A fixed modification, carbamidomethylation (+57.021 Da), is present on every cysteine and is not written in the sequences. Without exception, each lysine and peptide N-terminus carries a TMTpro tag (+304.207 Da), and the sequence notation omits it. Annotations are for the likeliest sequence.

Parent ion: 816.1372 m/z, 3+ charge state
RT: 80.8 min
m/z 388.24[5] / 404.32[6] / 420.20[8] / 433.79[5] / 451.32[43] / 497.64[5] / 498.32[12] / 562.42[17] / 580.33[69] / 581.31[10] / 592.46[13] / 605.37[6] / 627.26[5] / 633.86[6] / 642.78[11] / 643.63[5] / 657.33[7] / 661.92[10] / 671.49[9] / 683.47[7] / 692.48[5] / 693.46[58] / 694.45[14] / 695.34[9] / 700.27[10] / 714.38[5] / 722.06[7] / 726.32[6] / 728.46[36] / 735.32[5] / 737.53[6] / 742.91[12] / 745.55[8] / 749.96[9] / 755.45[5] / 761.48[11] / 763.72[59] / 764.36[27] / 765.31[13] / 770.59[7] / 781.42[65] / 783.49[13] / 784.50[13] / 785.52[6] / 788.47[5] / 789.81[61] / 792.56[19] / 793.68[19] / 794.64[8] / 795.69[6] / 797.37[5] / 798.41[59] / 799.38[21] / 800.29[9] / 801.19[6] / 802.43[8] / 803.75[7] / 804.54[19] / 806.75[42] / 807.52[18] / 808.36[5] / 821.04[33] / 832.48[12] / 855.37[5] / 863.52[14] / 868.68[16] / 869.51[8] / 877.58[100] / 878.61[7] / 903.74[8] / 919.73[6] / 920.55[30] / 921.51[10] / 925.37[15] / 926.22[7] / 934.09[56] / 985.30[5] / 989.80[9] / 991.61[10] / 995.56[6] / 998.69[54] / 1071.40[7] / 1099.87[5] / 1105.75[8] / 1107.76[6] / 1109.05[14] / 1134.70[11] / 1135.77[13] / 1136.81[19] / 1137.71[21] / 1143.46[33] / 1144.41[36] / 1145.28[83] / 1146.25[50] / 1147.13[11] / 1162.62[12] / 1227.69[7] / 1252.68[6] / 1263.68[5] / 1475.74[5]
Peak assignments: 433.79: b2²⁺ | 451.32: y1 | 498.32: b3²⁺ | 562.42: y2-H2O | 580.33: y2 | 581.31: y2 M+1 | 592.46: b5²⁺ | 642.78: b6²⁺ | 671.49: b7²⁺ | 693.46: y3 | 694.45: y3 M+1 | 726.32: y11²⁺ | 728.46: b8²⁺ | 737.53: b1 | 763.72: b9²⁺ | 788.47: y4-H2O | 821.04: b10²⁺ | 855.37: y13²⁺ | 868.68: b11-H2O²⁺ | 877.58: b11²⁺ | 920.55: y5 | 921.51: y5 M+1 | 934.09: b12²⁺ | 991.61: y6 | 995.56: b3 | 998.69: b13²⁺ | 1105.75: y7 | 1162.62: y8 | 1263.68: y9
Sequence: KEESTTGNANLLEK
Match confidence: 99%
PTMs: only the fixed ones
Elemental formula: C87[13C]21H183N21[15N]6O35
Share of listed intensity explained: 41%
Cleavages seen: 12 of 13
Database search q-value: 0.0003
Protein match: Nucleolar protein 8 (NOL8, Q76FK4)
Residues: 106-119
Organism: Homo sapiens

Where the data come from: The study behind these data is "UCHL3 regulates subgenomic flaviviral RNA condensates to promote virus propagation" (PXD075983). Species sampled: Homo sapiens. Conditions of this sample: strain: HEK293; material: streptavidin pulldown of cell lysate; extract: biotinylated proteins (BASU proximity labelling, streptavidin enrichment); mixed conditions: ZIKV sfRNA-BoxB or control RNA motif, Zika virus or mock infection. Digestion protease: trypsin. Acquisition details: instrument Q Exactive HF, fragmentation CID. Fragment tolerance: 0.5 m/z.